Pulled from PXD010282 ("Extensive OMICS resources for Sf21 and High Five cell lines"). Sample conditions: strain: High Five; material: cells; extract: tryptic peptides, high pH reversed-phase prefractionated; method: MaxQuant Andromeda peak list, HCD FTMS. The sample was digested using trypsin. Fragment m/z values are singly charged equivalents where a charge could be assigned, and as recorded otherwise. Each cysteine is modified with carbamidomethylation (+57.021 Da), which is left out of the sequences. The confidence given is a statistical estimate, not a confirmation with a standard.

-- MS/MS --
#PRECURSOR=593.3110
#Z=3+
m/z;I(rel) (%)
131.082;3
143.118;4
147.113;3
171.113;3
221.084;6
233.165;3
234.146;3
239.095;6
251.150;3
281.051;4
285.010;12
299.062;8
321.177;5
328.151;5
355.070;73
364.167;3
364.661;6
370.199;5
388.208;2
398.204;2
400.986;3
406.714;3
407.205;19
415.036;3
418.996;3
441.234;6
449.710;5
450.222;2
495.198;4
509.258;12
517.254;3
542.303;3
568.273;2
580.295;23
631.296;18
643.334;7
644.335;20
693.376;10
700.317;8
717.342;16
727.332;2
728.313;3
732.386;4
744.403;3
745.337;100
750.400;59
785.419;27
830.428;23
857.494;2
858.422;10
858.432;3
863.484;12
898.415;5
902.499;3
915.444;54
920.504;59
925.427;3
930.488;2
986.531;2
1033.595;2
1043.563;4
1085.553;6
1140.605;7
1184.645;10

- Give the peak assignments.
  y1 at 147.113, y2 at 234.146, y3 at 321.177, y5 at 509.258, y6 at 580.295, y7 at 693.376, y8 at 750.400, y9 at 863.484, y10 at 920.504, y11 at 1033.595, b2 at 251.150, b3 at 388.208, b4 at 517.254, b5 at 631.296, b6 at 745.337, b7 at 858.422, b8 at 915.444, b10 at 1085.553, y8-H2O at 732.386, y10-H2O at 902.499, b3-H2O at 370.199, b6-H2O at 727.332, b6-NH3 at 728.313, b6-H2O++ at 364.167, b6-NH3++ at 364.661, b8-NH3 at 898.415, b8-NH3++ at 449.710, a6 at 717.342, a7 at 830.428, int IG-CO at 143.118, int IG at 171.113, int HENN at 495.198

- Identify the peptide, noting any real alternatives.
  HLHENNIGIGLATSSSK (very strong, 99%)

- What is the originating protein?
  pseudouridine 5'-phosphatase (LOC113499519, A0A7E5W5B2, Trichoplusia ni), residues 99 to 115.

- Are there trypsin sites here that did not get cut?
  There are none.

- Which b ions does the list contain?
  b2, b3, b4, b5, b6, b7, b8 and b10.

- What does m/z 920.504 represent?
  The identity of the m/z 920.504 peak is y10: the last 10 residues (GIGLATSSSK), charge 1+.